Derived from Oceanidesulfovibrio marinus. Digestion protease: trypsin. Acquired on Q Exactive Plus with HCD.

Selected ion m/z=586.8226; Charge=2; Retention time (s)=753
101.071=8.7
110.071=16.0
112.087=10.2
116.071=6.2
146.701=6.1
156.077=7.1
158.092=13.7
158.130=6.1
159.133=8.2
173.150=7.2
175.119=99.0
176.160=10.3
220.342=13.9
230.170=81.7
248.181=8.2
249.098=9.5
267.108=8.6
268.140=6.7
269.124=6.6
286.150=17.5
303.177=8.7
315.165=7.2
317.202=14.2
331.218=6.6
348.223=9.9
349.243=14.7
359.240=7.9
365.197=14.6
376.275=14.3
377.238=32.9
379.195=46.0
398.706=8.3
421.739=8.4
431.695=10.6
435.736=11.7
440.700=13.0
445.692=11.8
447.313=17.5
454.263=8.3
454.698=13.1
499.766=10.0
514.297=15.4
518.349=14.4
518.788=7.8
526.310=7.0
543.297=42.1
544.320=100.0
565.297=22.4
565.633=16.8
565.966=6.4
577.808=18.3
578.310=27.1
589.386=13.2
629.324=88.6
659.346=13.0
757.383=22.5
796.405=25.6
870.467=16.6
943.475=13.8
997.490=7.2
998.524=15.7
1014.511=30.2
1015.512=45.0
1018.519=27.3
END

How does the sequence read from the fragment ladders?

The neutral mass calculated from the precursor m/z 586.8226 and charge 2+ is 1171.631 Da.

y ladder from the C-terminus, baseline water + proton = 19.018:
y1 175.119: +156.101 = R
y2 303.177: +128.058 = Q
y4 544.320: +241.143 = possibly L/I + Q (order not shown)
y5 659.346: +115.026 = D
y6 796.405: +137.059 = H
From the last y ion to the whole peptide (MH+): 376.23 = F with the terminal +229.16

With a proton (1.007) as the starting point, the b ladder from the N-terminus reads:
b1 377.238: +376.231 = F with the terminal +229.16
b2 514.297: +137.059 = H
b3 629.324: +115.027 = D
b4 757.383: +128.059 = Q
b5 870.467: +113.084 = L/I
b6 998.524: +128.057 = Q
Beyond the last b ion, up to the whole peptide (MH+, less water): 156.10 = R

The matching peptide is (tmt)-FHDQIQR; 1171.630 Da is its calculated mass. The mass differences alone cannot distinguish L from I.

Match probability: 98%
Ions assigned: 544.320 -> y4, 175.119 -> y1, 629.324 -> b3, 230.170 -> cleaved tag, 379.195 -> b4 2+, 377.238 -> b1, 578.310 -> p-NH3 2+, 796.405 -> y6, 757.383 -> b4, 286.150 -> y2-NH3, 870.467 -> b5, 110.071 -> immonium H, 998.524 -> b6, 514.297 -> b2, 349.243 -> a1, 158.092 -> y1-NH3, 659.346 -> y5, 435.736 -> b5 2+, 112.087 -> immonium R-NH3, 499.766 -> b6 2+, 101.071 -> immonium Q, 303.177 -> y2, 398.706 -> y6 2+, 526.310 -> y4-H2O